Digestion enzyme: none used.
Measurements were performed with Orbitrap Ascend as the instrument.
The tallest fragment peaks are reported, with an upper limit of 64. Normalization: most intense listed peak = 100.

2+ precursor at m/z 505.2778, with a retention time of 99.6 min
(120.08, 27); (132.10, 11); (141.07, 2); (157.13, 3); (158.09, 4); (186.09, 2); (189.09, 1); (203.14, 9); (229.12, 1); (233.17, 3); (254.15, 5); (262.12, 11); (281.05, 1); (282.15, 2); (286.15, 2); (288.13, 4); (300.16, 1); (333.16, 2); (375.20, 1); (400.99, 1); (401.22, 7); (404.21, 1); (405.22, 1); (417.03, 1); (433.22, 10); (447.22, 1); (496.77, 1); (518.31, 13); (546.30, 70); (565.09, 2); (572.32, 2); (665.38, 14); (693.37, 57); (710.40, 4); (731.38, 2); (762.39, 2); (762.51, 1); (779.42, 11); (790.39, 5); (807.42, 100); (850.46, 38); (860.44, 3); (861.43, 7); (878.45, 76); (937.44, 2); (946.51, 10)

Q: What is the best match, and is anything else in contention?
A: REFLFNAI, probability 99%

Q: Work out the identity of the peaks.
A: 120.08 [imm(F)], 132.10 [y_1], 158.09 [internal NA-CO], 186.09 [internal NA], 203.14 [y_2], 262.12 [internal FN], 286.15 [b_2], 300.16 [y_3-NH3], 333.16 [internal FNA], 375.20 [internal LFN], 404.21 [b_6^2], 405.22 [a_3], 433.22 [b_3], 447.22 [y_4-NH3], 518.31 [a_4], 546.30 [b_4], 665.38 [a_5], 693.37 [b_5], 779.42 [a_6], 790.39 [b_6-NH3], 807.42 [b_6], 850.46 [a_7], 860.44 [b_7-H2O], 861.43 [b_7-NH3], 878.45 [b_7]

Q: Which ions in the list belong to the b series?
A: b2, b3, b4, b5, b6 and b7.

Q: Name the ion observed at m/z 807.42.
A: The ion observed at m/z 807.42 is b_6. It represents the first 6 residues (REFLFN), charge 1+.